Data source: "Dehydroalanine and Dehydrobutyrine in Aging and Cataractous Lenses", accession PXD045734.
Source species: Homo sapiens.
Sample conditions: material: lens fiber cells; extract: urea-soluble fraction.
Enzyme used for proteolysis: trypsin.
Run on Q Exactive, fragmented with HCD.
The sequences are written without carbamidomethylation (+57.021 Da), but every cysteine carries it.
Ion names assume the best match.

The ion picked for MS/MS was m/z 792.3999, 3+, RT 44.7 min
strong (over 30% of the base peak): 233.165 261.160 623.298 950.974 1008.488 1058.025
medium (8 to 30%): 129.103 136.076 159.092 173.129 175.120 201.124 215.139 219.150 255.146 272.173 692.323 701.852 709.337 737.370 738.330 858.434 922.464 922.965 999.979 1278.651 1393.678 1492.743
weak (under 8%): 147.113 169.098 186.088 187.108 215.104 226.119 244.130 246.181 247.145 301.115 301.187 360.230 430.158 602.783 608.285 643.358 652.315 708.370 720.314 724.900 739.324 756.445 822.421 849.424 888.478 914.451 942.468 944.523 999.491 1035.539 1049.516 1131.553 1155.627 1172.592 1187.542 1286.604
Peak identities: {"175.120": "y1+ +R", "272.173": "y2+ +P", "623.298": "y5+ +GYM", "738.330": "y6+ +D", "602.783": "y9++ +YFR", "652.315": "y10++ +V", "701.852": "y11++ +V", "737.370": "y12++ +A", "858.434": "y14++ +EI", "922.464": "y15++ +Q", "950.974": "y16++ +G", "1008.488": "y17++ +D", "1058.025": "y18++ +V", "1131.553": "y19++ +F", "261.160": "b2+ +LF", "360.230": "b3+ +V", "255.146": "y2-NH3+", "720.314": "y6-H2O+", "1187.542": "y9-NH3+", "1286.604": "y10-NH3+", "849.424": "y14-H2O++", "942.468": "y16-NH3++", "999.491": "y17-H2O++", "999.979": "y17-NH3++", "1049.516": "y18-NH3++", "233.165": "a2+", "186.088": "GQ internal", "187.108": "VD-CO internal", "215.104": "VD internal", "219.150": "FV-CO internal", "247.145": "FV internal", "301.115": "DGQ internal", "430.158": "DGQE internal", "136.076": "imm Y", "922.965": "y15++ isotope"}
Potential peptides:
#1 LFVDGQEIAVVYFRDGYMPR: near certain, 99%
Modifications: none | Calculated monoisotopic mass: 2374.1780 Da | Mass error: -0.0 ppm | Share of listed intensity explained: 76% | Backbone bonds with an ion: 14 of 19 | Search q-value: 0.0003 | Protein match: Glutathione synthetase (GSS, P48637) | Species: Homo sapiens | Neutral mass: 2374.178 Da | Residues the ladder does not order: E7-I8, Y12-R14, G16-M18